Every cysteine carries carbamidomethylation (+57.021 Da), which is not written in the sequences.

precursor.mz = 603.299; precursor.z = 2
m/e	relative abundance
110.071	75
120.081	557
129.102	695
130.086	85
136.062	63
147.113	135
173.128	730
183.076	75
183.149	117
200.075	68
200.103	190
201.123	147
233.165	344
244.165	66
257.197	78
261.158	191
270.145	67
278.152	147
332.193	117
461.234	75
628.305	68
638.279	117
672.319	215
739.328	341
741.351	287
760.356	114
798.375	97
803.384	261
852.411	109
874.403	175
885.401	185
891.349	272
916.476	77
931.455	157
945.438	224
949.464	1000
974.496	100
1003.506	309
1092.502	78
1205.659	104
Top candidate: IFANNNAEANK
Posterior probability: 0.99
Other candidates: none in contention
Molecular formula: C51H80N16O18 | Intensity explained: 34% | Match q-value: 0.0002 | Source protein: Apolipophorins (LOC408961, A0A7M7SQ18) | Species: Apis mellifera | Precursor neutral mass: 1204.583 Da
Ion assignments:
F immonium: 120.081
y1-H2O: 129.102
y1-NH3: 130.086
y1: 147.113
a2: 233.165
b2: 261.158
b3: 332.193
y4: 461.234
y6-H2O: 628.305
y7: 760.356
b8: 874.403
b9: 945.438
y10: 1092.502

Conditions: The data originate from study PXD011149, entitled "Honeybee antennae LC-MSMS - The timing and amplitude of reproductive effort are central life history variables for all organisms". The sample was sourced from Apis mellifera. The proteins had been digested by trypsin. Instrument = Q Exactive.